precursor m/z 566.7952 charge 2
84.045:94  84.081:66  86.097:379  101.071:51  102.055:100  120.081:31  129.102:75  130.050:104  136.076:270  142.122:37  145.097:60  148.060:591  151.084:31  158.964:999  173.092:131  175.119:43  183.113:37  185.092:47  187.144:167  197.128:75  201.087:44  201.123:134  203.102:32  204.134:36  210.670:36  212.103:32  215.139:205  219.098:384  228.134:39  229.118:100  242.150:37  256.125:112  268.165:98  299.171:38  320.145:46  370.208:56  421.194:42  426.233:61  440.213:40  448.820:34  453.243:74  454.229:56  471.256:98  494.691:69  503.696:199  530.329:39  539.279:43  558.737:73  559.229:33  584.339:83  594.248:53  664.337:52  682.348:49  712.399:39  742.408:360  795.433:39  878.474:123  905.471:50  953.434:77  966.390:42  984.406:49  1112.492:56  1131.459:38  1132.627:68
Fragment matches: {"84.05": "imm. E-H2O", "86.10": "imm. L/I", "101.07": "imm. Q", "102.06": "imm. E", "130.05": "y(1)-H2O+", "148.06": "y(1)+", "187.14": "a(2)+", "197.13": "b(2)-H2O+", "201.09": "y(2)-H2O+", "215.14": "b(2)+", "219.10": "y(2)+", "268.17": "b(3)-H2O+", "299.17": "internal ANL", "320.15": "y(3)+", "370.21": "internal AANL", "421.19": "y(4)+", "453.24": "b(5)-H2O+", "454.23": "b(5)-NH3+", "471.26": "b(5)+", "584.34": "b(6)+", "712.40": "b(7)+", "795.43": "b(8)-H2O+"}
Proposed peptide: LTAANLQTTAE (very strong)
Backbone bonds with an ion: 7 of 10
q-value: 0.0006
Taxon: Nitrososphaera viennensis
Measured neutral mass: 1131.576 Da
Termini: one end was not made by the enzyme
Order not shown by the fragments: L1-T2, A3-N5

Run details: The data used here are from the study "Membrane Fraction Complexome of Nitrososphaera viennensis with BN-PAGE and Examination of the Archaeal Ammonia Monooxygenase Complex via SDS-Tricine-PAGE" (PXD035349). Species: Nitrososphaera viennensis EN76. Conditions of this sample: strain: EN76; material: membrane fraction; medium: freshwater medium with ammonium chloride and pyruvate; setting: continuous bioreactor culture; extract: n-dodecyl-beta-D-maltoside solubilised membrane proteins, gel bands. Digestion of the proteins employed trypsin. Spectrometer: Q Exactive HF. Note that fragments of known charge are reported as if singly charged.